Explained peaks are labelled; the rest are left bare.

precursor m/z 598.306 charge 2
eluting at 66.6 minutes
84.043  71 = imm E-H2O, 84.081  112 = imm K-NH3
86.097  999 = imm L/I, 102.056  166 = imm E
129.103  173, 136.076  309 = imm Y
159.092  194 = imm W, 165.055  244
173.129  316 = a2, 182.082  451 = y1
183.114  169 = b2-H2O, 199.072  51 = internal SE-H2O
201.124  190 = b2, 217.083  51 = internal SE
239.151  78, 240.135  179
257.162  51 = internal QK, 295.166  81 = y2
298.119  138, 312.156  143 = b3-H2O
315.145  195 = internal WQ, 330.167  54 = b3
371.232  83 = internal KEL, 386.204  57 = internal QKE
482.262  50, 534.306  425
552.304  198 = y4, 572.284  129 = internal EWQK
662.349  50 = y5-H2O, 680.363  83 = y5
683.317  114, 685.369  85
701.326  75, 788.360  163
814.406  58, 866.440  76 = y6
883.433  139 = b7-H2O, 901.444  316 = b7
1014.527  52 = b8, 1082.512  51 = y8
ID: LSEWQKELY
Est. probability: 0.99
PTMs: none | Matched intensity: 73% | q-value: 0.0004 | Species: Homo sapiens | Neutral mass: 1194.597 Da | Residues the ladder does not order: K6-E7

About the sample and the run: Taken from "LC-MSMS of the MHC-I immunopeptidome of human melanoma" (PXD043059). The origin of the sample is Homo sapiens. Sample details: extract: MHC class I immunoprecipitated peptides. The peptides under study were measured in the absence of a protease digestion step. Measurements were performed with orbitrap as the instrument.